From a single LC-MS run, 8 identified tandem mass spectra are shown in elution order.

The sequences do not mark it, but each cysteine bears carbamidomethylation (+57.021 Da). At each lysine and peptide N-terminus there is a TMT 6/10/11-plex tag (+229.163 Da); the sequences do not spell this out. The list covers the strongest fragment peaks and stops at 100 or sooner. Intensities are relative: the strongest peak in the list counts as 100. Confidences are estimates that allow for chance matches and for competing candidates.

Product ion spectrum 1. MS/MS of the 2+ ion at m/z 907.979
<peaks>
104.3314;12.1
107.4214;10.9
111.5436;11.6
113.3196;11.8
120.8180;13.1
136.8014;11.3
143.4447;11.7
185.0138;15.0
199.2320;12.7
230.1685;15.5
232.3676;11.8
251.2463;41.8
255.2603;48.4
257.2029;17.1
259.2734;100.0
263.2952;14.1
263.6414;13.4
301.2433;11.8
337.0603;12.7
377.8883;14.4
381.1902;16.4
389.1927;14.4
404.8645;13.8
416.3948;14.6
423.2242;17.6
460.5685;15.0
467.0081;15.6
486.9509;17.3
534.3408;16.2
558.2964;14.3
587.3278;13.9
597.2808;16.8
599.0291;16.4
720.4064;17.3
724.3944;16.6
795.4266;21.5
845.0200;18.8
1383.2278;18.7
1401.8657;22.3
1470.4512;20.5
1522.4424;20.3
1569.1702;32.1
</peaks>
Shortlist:
1) VNSGHAYHADTGK [very likely]
Elemental formula: C73[13C]8H125N21[15N]2O24; Monoisotopic mass: 1813.9477 Da; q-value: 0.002
Peak identities: {"534.3408": "y(3)", "720.4064": "y(5)", "587.3278": "b(4)", "724.3944": "b(5)", "795.4266": "b(6)", "301.2433": "a(1)", "230.1685": "whole tag"}

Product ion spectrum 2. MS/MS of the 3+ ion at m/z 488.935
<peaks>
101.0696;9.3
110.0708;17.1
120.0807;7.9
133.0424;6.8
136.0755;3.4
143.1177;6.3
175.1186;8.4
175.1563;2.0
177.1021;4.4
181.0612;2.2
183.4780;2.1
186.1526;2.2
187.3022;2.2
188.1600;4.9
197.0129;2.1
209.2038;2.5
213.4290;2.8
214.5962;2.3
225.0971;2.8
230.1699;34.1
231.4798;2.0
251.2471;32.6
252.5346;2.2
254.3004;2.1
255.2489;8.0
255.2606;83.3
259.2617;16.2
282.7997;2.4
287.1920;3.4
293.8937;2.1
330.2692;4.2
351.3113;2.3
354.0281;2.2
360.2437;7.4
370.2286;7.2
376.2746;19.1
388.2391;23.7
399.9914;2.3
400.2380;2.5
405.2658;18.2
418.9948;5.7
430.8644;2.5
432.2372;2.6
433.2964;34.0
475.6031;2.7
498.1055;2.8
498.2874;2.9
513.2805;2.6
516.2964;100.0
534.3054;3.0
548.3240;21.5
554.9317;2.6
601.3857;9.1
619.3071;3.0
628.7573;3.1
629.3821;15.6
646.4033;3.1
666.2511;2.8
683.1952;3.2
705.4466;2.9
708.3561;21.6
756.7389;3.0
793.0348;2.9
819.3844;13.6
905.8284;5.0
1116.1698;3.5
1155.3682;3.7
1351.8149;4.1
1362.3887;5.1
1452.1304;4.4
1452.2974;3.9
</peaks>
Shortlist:
1) GTQIQCDGK [near certain]
Elemental formula: C55[13C]8H107N15[15N]2O20S; Monoisotopic mass: 1463.7808 Da; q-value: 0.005; Protein's organism: Mytilus galloprovincialis
Peak identities: {"376.2746": "y(1)", "433.2964": "y(2)", "548.3240": "y(3)", "708.3561": "y(4)", "287.1920": "b(1)", "388.2391": "b(2)", "516.2964": "b(3)", "629.3821": "b(4)", "819.3844": "y(5)-17", "370.2286": "b(2)-18", "498.2874": "b(3)-18", "360.2437": "a(2)", "601.3857": "a(4)", "101.0696": "Imm-Q", "133.0424": "Imm-C(cam)", "230.1699": "whole tag"}

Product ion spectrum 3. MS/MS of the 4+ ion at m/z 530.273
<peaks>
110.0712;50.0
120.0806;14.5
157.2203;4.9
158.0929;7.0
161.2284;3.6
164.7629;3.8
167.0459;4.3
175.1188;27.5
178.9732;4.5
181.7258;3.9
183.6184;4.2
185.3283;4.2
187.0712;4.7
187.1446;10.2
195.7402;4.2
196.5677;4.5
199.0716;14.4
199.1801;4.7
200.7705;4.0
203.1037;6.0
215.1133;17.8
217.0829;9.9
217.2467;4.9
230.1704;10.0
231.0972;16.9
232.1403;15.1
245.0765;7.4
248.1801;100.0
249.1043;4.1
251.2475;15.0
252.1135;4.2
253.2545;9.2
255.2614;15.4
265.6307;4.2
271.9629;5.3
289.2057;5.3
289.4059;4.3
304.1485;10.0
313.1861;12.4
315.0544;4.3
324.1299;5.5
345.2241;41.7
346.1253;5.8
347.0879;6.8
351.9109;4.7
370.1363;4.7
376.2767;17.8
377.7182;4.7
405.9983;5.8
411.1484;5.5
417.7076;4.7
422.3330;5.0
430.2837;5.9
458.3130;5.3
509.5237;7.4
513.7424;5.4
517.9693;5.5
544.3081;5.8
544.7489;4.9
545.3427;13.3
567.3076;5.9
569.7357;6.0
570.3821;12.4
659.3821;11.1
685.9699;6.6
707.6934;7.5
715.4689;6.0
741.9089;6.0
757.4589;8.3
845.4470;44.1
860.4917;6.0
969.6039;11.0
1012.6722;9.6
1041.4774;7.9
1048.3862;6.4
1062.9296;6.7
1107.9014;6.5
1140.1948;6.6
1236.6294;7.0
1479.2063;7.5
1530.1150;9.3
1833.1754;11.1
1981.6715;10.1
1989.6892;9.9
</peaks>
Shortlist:
1) M(+15.99)TDETISLHGENSLIGR [very likely]
Elemental formula: C85[13C]4H149N24[15N]O32S; Monoisotopic mass: 2117.0626 Da; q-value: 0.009
Peak identities: {"175.1188": "y(1)", "232.1403": "y(2)", "345.2241": "y(3)", "458.3130": "y(4)", "545.3427": "y(5)", "659.3821": "y(6)", "845.4470": "y(8)", "158.0929": "y(1)-17", "215.1133": "y(2)-17", "324.1299": "internal-HGE", "346.1253": "internal-TDE", "110.0712": "Imm-H", "230.1704": "whole tag"}

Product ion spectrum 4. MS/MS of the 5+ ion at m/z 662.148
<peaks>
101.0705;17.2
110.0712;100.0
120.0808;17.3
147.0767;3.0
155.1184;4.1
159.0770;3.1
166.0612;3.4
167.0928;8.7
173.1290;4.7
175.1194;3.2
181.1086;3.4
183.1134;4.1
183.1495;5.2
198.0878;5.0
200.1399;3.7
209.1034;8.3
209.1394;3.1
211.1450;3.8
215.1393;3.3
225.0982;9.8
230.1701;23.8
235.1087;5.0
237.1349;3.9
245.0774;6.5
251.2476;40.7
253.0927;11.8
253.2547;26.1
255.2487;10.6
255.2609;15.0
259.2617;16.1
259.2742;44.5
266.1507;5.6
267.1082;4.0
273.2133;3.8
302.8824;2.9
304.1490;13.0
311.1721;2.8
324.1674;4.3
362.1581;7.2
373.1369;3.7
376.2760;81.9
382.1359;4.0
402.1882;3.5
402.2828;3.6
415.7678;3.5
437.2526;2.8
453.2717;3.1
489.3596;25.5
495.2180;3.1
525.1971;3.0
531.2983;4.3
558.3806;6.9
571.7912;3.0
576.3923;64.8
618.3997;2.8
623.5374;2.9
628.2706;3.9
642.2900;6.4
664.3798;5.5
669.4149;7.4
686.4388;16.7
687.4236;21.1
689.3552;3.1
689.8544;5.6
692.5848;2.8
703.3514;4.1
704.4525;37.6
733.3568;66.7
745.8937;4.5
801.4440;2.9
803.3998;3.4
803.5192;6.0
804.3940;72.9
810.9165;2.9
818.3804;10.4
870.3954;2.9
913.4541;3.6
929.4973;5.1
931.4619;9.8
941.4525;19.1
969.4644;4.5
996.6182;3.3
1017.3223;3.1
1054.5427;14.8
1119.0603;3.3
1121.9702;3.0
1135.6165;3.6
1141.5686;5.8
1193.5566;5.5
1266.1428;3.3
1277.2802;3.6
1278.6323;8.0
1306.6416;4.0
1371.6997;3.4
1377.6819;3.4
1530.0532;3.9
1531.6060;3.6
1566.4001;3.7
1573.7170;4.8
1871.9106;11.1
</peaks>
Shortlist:
1) ATESDAHLSHVLEHDFLDEQVQSIK [near certain]
Elemental formula: C139[13C]8H230N36[15N]2O48; Monoisotopic mass: 3305.6934 Da; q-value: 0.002; Protein's organism: Mytilus galloprovincialis
Peak identities: {"376.2760": "y(1)", "489.3596": "y(2)", "576.3923": "y(3)", "704.4525": "y(4)", "803.5192": "y(5)", "531.2983": "b(3)", "733.3568": "b(5)", "804.3940": "b(6)", "941.4525": "b(7)", "1054.5427": "b(8)", "1141.5686": "b(9)", "1278.6323": "b(10)", "689.3552": "b(11)(2+)", "745.8937": "b(12)(2+)", "1871.9106": "b(15)", "558.3806": "y(3)-18", "686.4388": "y(4)-18", "687.4236": "y(4)-17", "273.2133": "a(1)", "913.4541": "a(7)", "181.1086": "internal-AH-28", "209.1034": "internal-AH", "209.1394": "internal-HV-28", "225.0982": "internal-SH", "237.1349": "internal-HV", "245.0774": "internal-DE", "253.0927": "internal-HD", "267.1082": "internal-EH", "324.1674": "internal-SHV", "373.1369": "internal-DEQ", "382.1359": "internal-EHD", "437.2526": "internal-LSHV", "495.2180": "internal-LEHD", "101.0705": "Imm-Q", "110.0712": "Imm-H", "120.0808": "Imm-F", "230.1701": "whole tag"}

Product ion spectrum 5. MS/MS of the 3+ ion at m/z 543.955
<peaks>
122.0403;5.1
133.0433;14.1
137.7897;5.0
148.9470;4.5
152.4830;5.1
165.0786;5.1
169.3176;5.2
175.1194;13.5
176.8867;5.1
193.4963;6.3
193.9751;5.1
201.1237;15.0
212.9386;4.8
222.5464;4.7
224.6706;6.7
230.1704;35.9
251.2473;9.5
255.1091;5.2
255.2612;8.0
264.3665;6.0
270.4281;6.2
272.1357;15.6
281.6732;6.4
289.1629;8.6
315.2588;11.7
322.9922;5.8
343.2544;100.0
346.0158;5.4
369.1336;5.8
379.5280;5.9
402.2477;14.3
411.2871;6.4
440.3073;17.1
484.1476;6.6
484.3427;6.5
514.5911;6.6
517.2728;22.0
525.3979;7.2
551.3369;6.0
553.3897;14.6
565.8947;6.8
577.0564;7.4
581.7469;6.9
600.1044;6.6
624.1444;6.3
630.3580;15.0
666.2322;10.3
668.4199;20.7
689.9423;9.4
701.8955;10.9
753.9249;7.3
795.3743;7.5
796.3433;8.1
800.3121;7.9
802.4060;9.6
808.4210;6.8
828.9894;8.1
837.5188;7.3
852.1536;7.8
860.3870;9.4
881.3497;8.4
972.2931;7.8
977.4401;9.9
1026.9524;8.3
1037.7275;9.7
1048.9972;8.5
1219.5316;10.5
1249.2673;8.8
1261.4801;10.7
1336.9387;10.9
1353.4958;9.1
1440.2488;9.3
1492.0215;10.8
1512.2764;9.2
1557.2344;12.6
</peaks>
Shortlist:
1) LPIDCGDIDINR [near certain]
Elemental formula: C66[13C]4H117N18[15N]O23S; Monoisotopic mass: 1628.8395 Da; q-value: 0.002; Protein's organism: Mytilus galloprovincialis
Peak identities: {"175.1194": "y(1)", "289.1629": "y(2)", "402.2477": "y(3)", "517.2728": "y(4)", "630.3580": "y(5)", "802.4060": "y(7)", "343.2544": "b(1)", "440.3073": "b(2)", "553.3897": "b(3)", "668.4199": "b(4)", "272.1357": "y(2)-17", "315.2588": "a(1)", "525.3979": "a(3)", "133.0433": "Imm-C(cam)", "230.1704": "whole tag"}

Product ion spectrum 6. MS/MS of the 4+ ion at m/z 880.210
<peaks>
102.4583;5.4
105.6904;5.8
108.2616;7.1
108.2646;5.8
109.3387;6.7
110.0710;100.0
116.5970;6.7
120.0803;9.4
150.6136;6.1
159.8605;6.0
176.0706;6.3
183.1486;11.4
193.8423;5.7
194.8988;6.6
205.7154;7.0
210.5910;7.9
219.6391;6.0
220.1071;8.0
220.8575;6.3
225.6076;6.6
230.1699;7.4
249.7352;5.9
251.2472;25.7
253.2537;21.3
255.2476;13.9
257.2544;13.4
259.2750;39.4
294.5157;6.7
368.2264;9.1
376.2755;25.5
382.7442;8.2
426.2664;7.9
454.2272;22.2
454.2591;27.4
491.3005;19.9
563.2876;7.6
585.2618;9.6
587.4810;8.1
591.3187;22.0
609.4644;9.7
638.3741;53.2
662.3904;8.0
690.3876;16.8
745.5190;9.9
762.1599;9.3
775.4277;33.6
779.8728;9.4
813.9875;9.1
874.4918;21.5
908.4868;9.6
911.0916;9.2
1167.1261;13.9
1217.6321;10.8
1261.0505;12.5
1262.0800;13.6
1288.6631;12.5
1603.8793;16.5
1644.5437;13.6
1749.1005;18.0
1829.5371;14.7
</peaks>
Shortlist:
1) SHHVAFSAELTHPIENMVADEVVHFDK [very likely]
Elemental formula: C152[13C]8H243N39[15N]2O46S; Monoisotopic mass: 3516.7866 Da; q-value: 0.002; Protein's organism: Mytilus galloprovincialis
Peak identities: {"376.2755": "y(1)", "491.3005": "y(2)", "638.3741": "y(3)", "775.4277": "y(4)", "874.4918": "y(5)", "1217.6321": "y(8)", "1288.6631": "y(9)", "454.2591": "b(2)", "591.3187": "b(3)", "690.3876": "b(4)", "908.4868": "b(6)", "426.2664": "a(2)", "662.3904": "a(4)", "454.2272": "internal-PIEN", "110.0710": "Imm-H", "120.0803": "Imm-F", "230.1699": "whole tag"}

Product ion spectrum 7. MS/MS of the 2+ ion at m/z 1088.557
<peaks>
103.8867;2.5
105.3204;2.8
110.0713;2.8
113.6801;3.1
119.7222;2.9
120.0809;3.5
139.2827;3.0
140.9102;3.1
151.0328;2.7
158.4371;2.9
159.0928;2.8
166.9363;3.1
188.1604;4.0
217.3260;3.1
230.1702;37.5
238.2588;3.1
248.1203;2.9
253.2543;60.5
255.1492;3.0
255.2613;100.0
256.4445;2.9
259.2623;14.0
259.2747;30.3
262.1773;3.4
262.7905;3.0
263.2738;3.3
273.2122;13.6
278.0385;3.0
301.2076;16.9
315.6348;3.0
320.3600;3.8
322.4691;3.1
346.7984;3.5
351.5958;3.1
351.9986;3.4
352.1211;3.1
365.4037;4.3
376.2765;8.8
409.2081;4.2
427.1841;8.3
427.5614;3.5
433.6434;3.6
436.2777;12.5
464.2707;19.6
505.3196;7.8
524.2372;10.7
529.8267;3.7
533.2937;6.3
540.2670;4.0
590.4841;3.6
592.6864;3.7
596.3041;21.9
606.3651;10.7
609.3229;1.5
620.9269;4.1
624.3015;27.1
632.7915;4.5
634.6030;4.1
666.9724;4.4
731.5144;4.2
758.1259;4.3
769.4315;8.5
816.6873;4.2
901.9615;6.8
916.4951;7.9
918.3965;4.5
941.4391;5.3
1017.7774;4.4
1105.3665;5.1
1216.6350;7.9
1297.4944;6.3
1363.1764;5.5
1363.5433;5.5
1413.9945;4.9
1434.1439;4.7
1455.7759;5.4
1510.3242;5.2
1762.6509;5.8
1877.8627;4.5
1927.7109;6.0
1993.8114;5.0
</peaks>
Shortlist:
1) AYCPPVDDIFYTEK [near certain]
Elemental formula: C95[13C]8H152N18[15N]2O29S; Monoisotopic mass: 2175.0964 Da; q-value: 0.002; Protein's organism: Mytilus galloprovincialis
Peak identities: {"376.2765": "y(1)", "505.3196": "y(2)", "606.3651": "y(3)", "769.4315": "y(4)", "916.4951": "y(5)", "301.2076": "b(1)", "464.2707": "b(2)", "624.3015": "b(3)", "273.2122": "a(1)", "436.2777": "a(2)", "596.3041": "a(3)", "409.2081": "internal-PPVD", "427.1841": "internal-PVDD", "524.2372": "internal-PPVDD", "540.2670": "internal-PVDDI", "120.0809": "Imm-F", "230.1702": "whole tag"}

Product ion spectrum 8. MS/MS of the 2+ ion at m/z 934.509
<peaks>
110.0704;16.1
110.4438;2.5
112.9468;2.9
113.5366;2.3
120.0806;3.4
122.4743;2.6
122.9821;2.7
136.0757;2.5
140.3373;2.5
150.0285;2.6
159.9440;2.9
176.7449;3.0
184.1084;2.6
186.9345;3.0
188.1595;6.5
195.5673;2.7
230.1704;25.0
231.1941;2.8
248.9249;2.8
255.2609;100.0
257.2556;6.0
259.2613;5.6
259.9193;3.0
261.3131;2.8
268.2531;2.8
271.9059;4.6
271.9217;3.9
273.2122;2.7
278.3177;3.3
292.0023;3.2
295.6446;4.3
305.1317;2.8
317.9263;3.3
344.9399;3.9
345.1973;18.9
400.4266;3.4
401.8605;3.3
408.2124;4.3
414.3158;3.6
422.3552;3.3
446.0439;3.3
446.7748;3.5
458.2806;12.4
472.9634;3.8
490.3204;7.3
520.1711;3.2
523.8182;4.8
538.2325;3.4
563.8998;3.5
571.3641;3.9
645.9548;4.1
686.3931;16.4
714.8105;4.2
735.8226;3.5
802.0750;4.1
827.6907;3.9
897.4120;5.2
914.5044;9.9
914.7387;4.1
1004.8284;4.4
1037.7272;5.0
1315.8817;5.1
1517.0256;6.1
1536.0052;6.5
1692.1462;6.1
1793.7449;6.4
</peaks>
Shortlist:
1) DLLDLDSYVDNK [near certain]
Elemental formula: C77[13C]8H136N16[15N]2O28; Monoisotopic mass: 1866.9981 Da; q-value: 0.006
Peak identities: {"490.3204": "y(2)", "345.1973": "b(1)", "458.2806": "b(2)", "571.3641": "b(3)", "686.3931": "b(4)", "914.5044": "b(6)", "136.0757": "Imm-Y", "230.1704": "whole tag"}

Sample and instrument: In terms of species, the sample is from Mytilus galloprovincialis. Mediterranean mussels were challenged with waterborne Vibrio splendidus for 24 hours and hemolymph proteomes were compared with unchallenged controls. Hemocytes and serum were analysed separately, each as a TMT 10-plex of 5 control and 5 infected pools, fractionated into 8 high-pH fractions. Protein digestion was performed with trypsin. The measurements were made on LTQ Orbitrap Elite.